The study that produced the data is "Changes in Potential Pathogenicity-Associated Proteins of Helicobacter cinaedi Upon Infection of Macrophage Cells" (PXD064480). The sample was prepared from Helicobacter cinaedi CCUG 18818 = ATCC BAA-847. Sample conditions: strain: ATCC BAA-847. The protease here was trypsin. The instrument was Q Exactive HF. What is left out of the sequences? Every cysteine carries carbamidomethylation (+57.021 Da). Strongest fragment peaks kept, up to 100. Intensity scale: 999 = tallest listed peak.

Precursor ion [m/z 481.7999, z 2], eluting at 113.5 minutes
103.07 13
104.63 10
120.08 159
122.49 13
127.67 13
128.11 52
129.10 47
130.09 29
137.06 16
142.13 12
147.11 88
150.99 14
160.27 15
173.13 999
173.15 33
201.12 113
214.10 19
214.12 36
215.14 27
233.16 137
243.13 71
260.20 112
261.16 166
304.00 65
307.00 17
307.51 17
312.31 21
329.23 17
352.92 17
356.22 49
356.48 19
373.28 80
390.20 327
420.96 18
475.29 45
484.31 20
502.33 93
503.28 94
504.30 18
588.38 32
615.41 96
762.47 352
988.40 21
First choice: SIFLEILK
Match confidence: secure
Formula: C47H79N9O12
Calculated monoisotopic mass: 961.5848 Da
Explained intensity: 85%
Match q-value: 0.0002
Precursor neutral mass: 961.585 Da
Order not fixed by the main ion series: S1-I2
Peak annotations: 120.08: immonium F, 129.10: y1-H2O, 130.09: y1-NH3, 147.11: y1, 173.13: a2, 201.12: b2, 215.14: int(LE-CO), 233.16: int(IF-CO), 243.13: int(LE), 260.20: y2, 261.16: int(IF), 356.22: int(LEI), 373.28: y3, 390.20: int(FLE), 484.31: y4-H2O, 502.33: y4, 503.28: int(IFLE), 615.41: y5, 762.47: y6